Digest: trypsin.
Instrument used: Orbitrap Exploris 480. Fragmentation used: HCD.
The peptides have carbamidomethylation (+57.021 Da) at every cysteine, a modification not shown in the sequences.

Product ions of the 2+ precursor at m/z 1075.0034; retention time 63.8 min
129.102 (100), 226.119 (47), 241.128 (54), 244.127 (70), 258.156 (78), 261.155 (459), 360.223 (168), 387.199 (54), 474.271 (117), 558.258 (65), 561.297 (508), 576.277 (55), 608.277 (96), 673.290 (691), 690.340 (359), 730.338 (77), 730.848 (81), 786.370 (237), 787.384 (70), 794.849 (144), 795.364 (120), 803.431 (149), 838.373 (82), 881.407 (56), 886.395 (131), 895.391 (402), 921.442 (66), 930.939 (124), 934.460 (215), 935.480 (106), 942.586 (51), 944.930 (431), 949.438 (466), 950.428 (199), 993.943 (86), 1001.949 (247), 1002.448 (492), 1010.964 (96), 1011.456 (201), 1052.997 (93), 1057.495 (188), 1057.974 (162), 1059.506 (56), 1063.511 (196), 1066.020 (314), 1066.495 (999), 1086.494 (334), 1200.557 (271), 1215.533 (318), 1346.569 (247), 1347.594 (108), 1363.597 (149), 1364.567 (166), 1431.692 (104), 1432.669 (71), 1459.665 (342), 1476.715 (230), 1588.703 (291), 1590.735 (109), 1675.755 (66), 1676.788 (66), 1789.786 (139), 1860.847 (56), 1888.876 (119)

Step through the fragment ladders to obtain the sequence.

Since the precursor at m/z 1075.0034 has charge 2+, its neutral mass is 2147.992 Da.

y ladder from the C-terminus, baseline water + proton = 19.018:
y2 261.155: +242.137 = possibly E + L/I, or K + N
y3 360.223: +99.068 = V
y4 474.271: +114.048 = N
y5 561.297: +87.026 = S
y6 690.340: +129.043 = E
y7 803.431: +113.091 = L/I
y8 934.460: +131.029 = M
y9 1063.511: +129.051 = E
y10 1200.557: +137.046 = H
y12 1476.715: +276.158 = possibly L/I + Y
From the last y ion up to MH+: 672.28 = a gap that this step does not resolve

From the N-terminus, the b series, with one proton (1.007) as its origin:
b2 258.156: +257.149 = possibly E + K, or R + T
b3 387.199: +129.043 = E
b5 558.258: +171.059 = possibly G + N
b6 673.290: +115.032 = D
b7 786.370: +113.080 = L/I
b8 949.438: +163.068 = Y
b9 1086.494: +137.056 = H
b10 1215.533: +129.039 = E
b11 1346.569: +131.036 = M
b12 1459.665: +113.096 = L/I
b13 1588.703: +129.038 = E
b15 1789.786: +201.083 = possibly N + S
Whole peptide (MH+, less water) minus the last b ion: 341.20 = a gap that this step does not resolve

So far the sequence reads (257.149 Da)E(171.059 Da)DLYHEMLESNV(242.137 Da), with masses in place of the unread parts. Each L may be isoleucine.

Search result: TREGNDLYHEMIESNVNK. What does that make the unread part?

TR weighs 257.149, for the gap of 257.149.
GN weighs 171.064, for the gap of 171.059.
NK weighs 242.138, for the gap of 242.137.
Its calculated mass is 2147.991 Da, and the precursor gives 2147.992.

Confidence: 99%
Fragment ions: y2 at 261.155 | y3 at 360.223 | y4 at 474.271 | y5 at 561.297 | y6 at 690.340 | y7 at 803.431 | y8 at 934.460 | y9 at 1063.511 | y10 at 1200.557 | y12 at 1476.715 | b2 at 258.156 | b3 at 387.199 | b5 at 558.258 | b6 at 673.290 | b7 at 786.370 | b8 at 949.438 | b9 at 1086.494 | b10 at 1215.533 | b10^2+ at 608.277 | b11 at 1346.569 | b12 at 1459.665 | b12^2+ at 730.338 | b13 at 1588.703 | b13^2+ at 794.849 | b14 at 1675.755 | b14^2+ at 838.373 | b15 at 1789.786 | b15^2+ at 895.391 | b16 at 1888.876 | b16^2+ at 944.930 | b17^2+ at 1001.949 | y1-18 at 129.102 | y2-17 at 244.127 | y13-18^2+ at 787.384 | b2-17 at 241.128 | b15-18^2+ at 886.395 | a8 at 921.442 | a16 at 1860.847 | precursor-17^2+ at 1066.495 | b17^2+ iso1 at 1002.448